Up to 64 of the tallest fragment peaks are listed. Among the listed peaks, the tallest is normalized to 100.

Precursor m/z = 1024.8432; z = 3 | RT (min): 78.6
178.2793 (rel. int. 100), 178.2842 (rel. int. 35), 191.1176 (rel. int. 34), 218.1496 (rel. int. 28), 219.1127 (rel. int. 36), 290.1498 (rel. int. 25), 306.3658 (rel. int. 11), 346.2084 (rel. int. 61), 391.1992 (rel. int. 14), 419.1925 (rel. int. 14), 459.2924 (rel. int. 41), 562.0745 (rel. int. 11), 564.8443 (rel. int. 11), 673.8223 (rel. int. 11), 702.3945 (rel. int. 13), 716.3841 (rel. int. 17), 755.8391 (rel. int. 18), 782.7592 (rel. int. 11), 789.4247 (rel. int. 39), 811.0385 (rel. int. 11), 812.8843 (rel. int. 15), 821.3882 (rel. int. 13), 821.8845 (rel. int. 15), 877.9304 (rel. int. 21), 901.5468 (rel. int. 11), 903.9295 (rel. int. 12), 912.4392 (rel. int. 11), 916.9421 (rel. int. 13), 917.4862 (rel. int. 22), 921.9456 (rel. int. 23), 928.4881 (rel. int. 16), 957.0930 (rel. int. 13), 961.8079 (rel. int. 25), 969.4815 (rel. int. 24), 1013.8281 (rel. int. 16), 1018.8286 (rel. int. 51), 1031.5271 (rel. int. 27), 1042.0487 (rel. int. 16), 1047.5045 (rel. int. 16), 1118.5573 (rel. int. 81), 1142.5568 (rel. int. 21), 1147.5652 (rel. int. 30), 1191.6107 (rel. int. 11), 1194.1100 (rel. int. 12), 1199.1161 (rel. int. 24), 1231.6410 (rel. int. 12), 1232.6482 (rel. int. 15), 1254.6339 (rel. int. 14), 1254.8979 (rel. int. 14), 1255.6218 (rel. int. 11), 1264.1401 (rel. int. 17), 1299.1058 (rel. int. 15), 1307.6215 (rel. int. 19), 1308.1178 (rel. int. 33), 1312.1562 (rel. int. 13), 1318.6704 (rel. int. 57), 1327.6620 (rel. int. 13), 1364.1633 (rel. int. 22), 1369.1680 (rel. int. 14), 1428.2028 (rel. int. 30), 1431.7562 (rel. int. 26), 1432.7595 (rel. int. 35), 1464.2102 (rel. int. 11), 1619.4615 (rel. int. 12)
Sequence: FAAEQEWQNLHSSILSLSNQSGWIQAK
Reliability: very high, 99%
Could also be: none close
Modifications: none
Elemental formula: C137H206N38O43
Monoisotopic mass: 3071.5101 Da
Matched intensity: 63%
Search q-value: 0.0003
Taxon: Bacillus subtilis
Order not shown by the fragments: F1-A2, Q5-E6, W7-Q8, N9-L10, H11-I14, G22-W23, A26-K27
Ion assignments:
  191.1176 a2
  218.1496 y2
  219.1127 b2
  290.1498 b3
  346.2084 y3
  391.1992 a4
  419.1925 b4
  459.2924 y4
  702.3945 y6
  716.3841 y13++
  755.8391 b13-H2O++
  789.4247 y7
  821.3882 b14++
  821.8845 b14++ 13C
  877.9304 b15++
  912.4392 b16-H2O++
  917.4862 y8
  928.4881 y17++
  969.4815 b17-NH3++
  1031.5271 y9
  1042.0487 y19++
  1118.5573 y10
  1142.5568 b20++
  1199.1161 y21++
  1231.6410 y11
  1232.6482 y11 13C
  1254.6339 y22-H2O++
  1299.1058 b23-NH3++
  1307.6215 b23++
  1308.1178 b23++ 13C
  1318.6704 y12
  1327.6620 y23++
  1364.1633 b24++
  1428.2028 b25++
  1431.7562 y13
  1432.7595 y13 13C

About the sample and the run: Sample from Bacillus subtilis subsp. subtilis str. 168. Sample conditions: strain: 168; material: cells, soluble proteome; treatment: in-cell crosslinking with DSSO; extract: crosslinked peptides enriched by cation exchange and size exclusion chromatography. The proteins were cleaved with trypsin. Note that the instrument was Orbitrap Fusion Lumos.